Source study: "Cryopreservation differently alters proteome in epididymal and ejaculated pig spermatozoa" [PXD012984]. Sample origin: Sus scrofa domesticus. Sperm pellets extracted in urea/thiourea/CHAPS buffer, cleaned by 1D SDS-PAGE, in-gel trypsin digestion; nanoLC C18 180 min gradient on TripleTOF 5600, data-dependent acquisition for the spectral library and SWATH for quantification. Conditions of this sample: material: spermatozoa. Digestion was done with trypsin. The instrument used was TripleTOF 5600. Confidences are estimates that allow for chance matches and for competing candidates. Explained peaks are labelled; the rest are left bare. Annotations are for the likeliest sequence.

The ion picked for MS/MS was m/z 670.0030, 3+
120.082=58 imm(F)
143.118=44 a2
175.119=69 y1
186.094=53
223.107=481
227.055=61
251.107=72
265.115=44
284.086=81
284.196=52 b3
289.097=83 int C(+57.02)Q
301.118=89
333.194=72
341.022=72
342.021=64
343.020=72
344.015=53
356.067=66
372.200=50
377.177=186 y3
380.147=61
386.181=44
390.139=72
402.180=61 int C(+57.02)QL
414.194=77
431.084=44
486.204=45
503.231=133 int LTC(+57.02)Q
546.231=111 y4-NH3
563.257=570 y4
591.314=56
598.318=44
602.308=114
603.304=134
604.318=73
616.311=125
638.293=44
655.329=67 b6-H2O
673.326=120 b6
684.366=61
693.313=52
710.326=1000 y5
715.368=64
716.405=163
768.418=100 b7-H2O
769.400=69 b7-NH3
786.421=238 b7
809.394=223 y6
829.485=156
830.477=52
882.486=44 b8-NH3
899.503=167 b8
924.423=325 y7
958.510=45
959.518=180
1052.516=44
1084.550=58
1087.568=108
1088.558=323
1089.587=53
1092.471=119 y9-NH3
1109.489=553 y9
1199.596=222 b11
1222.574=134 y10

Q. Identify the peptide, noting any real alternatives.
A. GILTC(+57.02)QLIGQDVFWSDR
Confidence: 99%

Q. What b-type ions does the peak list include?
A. b3, b6, b7, b8 and b11.